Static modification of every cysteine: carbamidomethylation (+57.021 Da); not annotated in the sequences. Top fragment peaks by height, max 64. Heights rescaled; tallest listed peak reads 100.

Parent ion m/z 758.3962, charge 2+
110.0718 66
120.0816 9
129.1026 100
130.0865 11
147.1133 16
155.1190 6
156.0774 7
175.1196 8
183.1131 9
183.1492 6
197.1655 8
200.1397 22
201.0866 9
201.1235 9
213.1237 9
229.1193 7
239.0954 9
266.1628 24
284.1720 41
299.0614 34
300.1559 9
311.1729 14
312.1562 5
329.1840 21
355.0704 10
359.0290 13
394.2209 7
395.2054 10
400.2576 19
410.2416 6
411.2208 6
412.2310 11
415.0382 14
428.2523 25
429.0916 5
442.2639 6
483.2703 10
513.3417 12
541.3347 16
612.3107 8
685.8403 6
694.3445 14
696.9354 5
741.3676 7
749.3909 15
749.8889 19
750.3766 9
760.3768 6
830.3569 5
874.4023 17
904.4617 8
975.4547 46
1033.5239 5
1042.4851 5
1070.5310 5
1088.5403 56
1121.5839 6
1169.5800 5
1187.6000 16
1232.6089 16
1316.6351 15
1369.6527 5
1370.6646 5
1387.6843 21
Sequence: KAEVLTDFEAQHK - 0.99
Modified residues: none
Elemental formula: C67H106N18O22
Precursor mass error: +3.3 ppm
Share of listed intensity explained: 82%
Measured neutral mass: 1514.778 Da
Interpreted peaks:
  110.0718 H immonium
  120.0816 F immonium
  129.1026 y1-H2O
  130.0865 y1-NH3
  147.1133 y1
  183.1131 b2-NH3
  200.1397 b2
  201.0866 internal AE
  201.1235 internal EV-CO
  229.1193 internal EV
  266.1628 y2-H2O
  284.1720 y2
  300.1559 internal AEV
  311.1729 b3-H2O
  312.1562 b3-NH3
  329.1840 b3
  394.2209 y3-H2O
  395.2054 y3-NH3
  400.2576 a4
  410.2416 b4-H2O
  411.2208 b4-NH3
  412.2310 y3
  428.2523 b4
  483.2703 y4
  513.3417 a5
  541.3347 b5
  612.3107 y5
  685.8403 y12-NH3++
  694.3445 y12++
  741.3676 y6-H2O
  749.3909 precursor-H2O++
  749.8889 precursor-NH3++
  874.4023 y7
  904.4617 b8
  975.4547 y8
  1033.5239 b9
  1070.5310 y9-H2O
  1088.5403 y9
  1169.5800 y10-H2O
  1187.6000 y10
  1232.6089 b11
  1316.6351 y11
  1369.6527 b12
  1370.6646 y12-NH3
  1387.6843 y12

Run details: The protease here was trypsin. Which instrument? Q Exactive HF.